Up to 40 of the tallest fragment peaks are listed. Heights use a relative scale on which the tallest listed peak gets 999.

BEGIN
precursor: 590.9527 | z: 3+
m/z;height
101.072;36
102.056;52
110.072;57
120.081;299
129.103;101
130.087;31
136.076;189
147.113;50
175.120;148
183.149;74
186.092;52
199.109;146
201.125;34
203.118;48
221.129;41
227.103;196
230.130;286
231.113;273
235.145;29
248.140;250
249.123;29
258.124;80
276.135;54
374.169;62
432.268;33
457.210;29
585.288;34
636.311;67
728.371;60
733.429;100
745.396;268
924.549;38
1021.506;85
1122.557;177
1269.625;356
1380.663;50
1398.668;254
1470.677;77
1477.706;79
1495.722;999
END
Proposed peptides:
1. QFPEFTFEPSETRR - secure
Molecular formula: C80H115N21O25 | Cleavages seen: 8 of 13 | Species: Bacillus subtilis | Neutral mass: 1769.836 Da | Residues whose order the peaks leave open: Q1-F2, F7-E8, P9-E11, T12-R13
Assigned peaks: 101.072 = a_1, 102.056 = imm E, 120.081 = imm F, 175.120 = y_1, 199.109 = int. PE-CO, 221.129 = int. FT-CO, 227.103 = int. PE, 231.113 = int. FT-H2O, 248.140 = a_2, 249.123 = int. FT, 258.124 = b_2-H2O, 276.135 = b_2, 374.169 = int. FPE, 432.268 = y_3, 728.371 = y_6-NH3, 745.396 = y_6, 1021.506 = y_8, 1122.557 = y_9, 1269.625 = y_10, 1380.663 = y_11-H2O, 1398.668 = y_11, 1477.706 = y_12-H2O, 1495.722 = y_12

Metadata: The biological material was derived from Bacillus subtilis subsp. subtilis str. 168. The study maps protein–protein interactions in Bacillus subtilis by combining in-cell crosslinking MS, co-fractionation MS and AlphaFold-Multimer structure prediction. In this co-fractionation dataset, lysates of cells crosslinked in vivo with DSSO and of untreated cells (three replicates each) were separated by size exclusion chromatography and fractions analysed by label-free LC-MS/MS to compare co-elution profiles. Recorded for this sample: strain: 168. Digested with trypsin. The instrument was Q Exactive.